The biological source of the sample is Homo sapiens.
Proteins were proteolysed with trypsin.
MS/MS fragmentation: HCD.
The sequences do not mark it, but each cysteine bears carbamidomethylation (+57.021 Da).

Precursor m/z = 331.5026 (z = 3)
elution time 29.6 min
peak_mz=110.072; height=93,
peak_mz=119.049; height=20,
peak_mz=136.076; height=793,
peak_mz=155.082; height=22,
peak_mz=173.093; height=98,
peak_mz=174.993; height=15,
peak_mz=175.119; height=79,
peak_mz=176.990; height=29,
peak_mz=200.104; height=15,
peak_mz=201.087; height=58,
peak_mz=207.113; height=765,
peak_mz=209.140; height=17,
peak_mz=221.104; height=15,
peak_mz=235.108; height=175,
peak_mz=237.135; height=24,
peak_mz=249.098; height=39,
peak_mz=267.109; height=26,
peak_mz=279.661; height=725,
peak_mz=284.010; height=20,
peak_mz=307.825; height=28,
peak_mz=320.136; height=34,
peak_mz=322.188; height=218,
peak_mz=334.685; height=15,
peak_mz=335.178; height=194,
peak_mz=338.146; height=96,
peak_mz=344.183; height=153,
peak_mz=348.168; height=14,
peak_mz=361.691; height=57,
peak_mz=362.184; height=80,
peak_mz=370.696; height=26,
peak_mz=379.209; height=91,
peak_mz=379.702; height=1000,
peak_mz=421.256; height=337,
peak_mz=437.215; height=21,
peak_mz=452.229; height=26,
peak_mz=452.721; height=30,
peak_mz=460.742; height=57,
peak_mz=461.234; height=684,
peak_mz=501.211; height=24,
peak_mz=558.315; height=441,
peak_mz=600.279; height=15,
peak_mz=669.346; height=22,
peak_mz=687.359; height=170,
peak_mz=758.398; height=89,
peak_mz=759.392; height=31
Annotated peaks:
379.702 y6 2+
136.076 Imm-Y
207.113 a2
279.661 y4 2+
461.234 y7 2+
558.315 y4
421.256 y3
322.188 y2
235.108 b2
687.359 y5
344.183 y5 2+
173.093 internal AQ[Deamidated]-CO
338.146 internal AQ[Deamidated]H
110.072 Imm-H
758.398 y6
175.119 y1
201.087 internal AQ[Deamidated]
452.721 y7-NH3 2+
307.825 y7 3+
267.109 internal Q[Deamidated]H
237.135 internal HV
501.211 internal YAQ[Deamidated]H
437.215 internal AQ[Deamidated]HV
209.140 internal HV-CO
First choice: AYAQ[Deamidated]HVFR
Probability: 99%
Also possible: none
PTMs: deamidation on Q4 | Mass error: -1.6 ppm | Explained intensity: 88% | Bond coverage: 7 of 7 | Source protein: Recoverin (RCVRN, P35243)